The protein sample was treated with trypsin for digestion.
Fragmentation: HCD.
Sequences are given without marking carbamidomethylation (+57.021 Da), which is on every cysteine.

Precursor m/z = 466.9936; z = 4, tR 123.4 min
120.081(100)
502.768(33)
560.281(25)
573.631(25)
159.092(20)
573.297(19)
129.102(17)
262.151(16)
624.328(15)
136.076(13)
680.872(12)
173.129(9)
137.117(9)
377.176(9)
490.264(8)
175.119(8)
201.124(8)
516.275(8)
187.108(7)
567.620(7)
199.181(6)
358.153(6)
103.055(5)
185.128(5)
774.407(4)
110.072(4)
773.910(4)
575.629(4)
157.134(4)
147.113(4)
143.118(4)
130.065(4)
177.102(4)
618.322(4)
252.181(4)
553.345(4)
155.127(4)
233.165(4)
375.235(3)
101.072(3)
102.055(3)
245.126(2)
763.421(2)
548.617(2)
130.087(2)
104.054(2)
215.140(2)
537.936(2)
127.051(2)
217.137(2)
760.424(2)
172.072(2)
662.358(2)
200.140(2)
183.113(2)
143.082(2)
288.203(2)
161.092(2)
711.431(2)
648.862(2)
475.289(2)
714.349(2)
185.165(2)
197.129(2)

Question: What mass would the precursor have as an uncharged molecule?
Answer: Evaluating 4 × (m/z − 1.00728) gives 1863.945 Da.

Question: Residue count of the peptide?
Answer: It has 15 residues.

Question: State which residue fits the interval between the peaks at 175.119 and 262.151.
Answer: Measured gap 87.032 versus residue mass 87.032: a match to serine (S).

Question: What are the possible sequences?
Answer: FGNWLKDARDWTISR
Est. probability: 99%

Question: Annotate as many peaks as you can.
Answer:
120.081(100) imm(F)
502.768(33) y8++
560.281(25) y9++
573.631(25) y14+++ 13C
159.092(20) imm(W)
573.297(19) y14+++
129.102(17) none
262.151(16) y2
624.328(15) y10++
136.076(13) none
680.872(12) y11++
173.129(9) int IS-CO
137.117(9) none
377.176(9) none
490.264(8) none
175.119(8) y1
201.124(8) int IS
516.275(8) y12+++
187.108(7) none
567.620(7) none
199.181(6) none
358.153(6) int GNW
103.055(5) none
185.128(5) none
774.407(4) y12++ 13C
110.072(4) none
773.910(4) y12++
575.629(4) none
157.134(4) none
147.113(4) none
143.118(4) none
130.065(4) none
177.102(4) a2
618.322(4) none
252.181(4) none
553.345(4) none
155.127(4) none
233.165(4) none
375.235(3) y3
101.072(3) none
102.055(3) none
245.126(2) y2-NH3
763.421(2) none
548.617(2) none
130.087(2) none
104.054(2) none
215.140(2) int TI
537.936(2) none
127.051(2) none
217.137(2) none
760.424(2) none
172.072(2) int GN
662.358(2) y5
200.140(2) none
183.113(2) int IS-H2O
143.082(2) none
288.203(2) none
161.092(2) none
711.431(2) none
648.862(2) none
475.289(2) none
714.349(2) none
185.165(2) none
197.129(2) int TI-H2O

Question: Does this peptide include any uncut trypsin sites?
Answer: 2 (after K6 and R9).

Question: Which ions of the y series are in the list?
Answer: y1, y2, y3, y5, y8, y9, y10, y11, y12 and y14.

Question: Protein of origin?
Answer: Isoleucine--tRNA ligase, cytoplasmic (IARS1, P41252), residues 445 to 459.

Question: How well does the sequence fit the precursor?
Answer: From the calculated m/z, 466.9918, an error of +3.9 ppm follows.